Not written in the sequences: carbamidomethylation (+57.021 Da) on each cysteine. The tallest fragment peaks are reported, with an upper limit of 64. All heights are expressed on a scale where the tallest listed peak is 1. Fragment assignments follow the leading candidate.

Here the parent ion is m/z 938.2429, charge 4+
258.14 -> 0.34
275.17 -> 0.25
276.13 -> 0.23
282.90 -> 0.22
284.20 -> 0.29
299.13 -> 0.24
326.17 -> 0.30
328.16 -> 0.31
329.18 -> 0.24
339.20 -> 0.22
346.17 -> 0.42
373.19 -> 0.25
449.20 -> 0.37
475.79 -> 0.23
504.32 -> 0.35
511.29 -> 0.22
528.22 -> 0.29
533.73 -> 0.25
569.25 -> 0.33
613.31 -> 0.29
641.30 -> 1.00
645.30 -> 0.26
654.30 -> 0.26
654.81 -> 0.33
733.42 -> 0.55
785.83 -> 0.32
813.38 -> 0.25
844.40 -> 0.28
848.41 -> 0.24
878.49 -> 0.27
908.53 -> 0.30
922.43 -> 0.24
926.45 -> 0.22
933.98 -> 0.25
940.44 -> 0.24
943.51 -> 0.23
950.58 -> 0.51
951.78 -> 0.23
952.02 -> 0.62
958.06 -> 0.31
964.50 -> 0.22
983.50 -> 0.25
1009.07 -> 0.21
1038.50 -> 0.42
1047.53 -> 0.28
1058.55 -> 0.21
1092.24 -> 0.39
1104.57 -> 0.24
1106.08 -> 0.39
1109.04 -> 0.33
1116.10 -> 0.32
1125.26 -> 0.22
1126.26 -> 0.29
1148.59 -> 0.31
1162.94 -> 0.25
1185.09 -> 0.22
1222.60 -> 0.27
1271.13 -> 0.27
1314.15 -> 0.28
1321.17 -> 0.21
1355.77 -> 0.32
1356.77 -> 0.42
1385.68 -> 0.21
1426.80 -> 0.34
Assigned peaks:
- y17²⁺, 952.02
- y12+i, 1356.77
- y4, 504.32
- y13, 1426.80
- b12²⁺+i, 654.81
- b10²⁺, 569.25
- y20²⁺, 1116.10
- y12, 1355.77
- y16²⁺, 878.49
- b12²⁺, 654.30
- b12-H2O²⁺, 645.30
- parent-NH3⁴⁺, 933.98
- b9²⁺, 533.73
- y17-NH3²⁺, 943.51
ID: QQMHLDSPEALGVLNTLFETVAPSSLRPVDMLLK (confidence 90%)
Modified residues: none
Formula: C166H273N43O51S2
Monoisotopic mass: 3748.9532 Da
Precursor error: -2.9 ppm
Matched intensity: 23%
Backbone bonds with an ion: 9 of 33
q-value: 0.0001
Source protein: Huntingtin (HTT, A0A671YLK0)
Organism: Sparus aurata

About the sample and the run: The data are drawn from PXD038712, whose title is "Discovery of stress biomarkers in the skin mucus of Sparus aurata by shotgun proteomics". Sample from Sparus aurata. Sample details: material: skin mucus; treatment: hypoxia. The proteins were cleaved with trypsin. These spectra were measured on Q Exactive.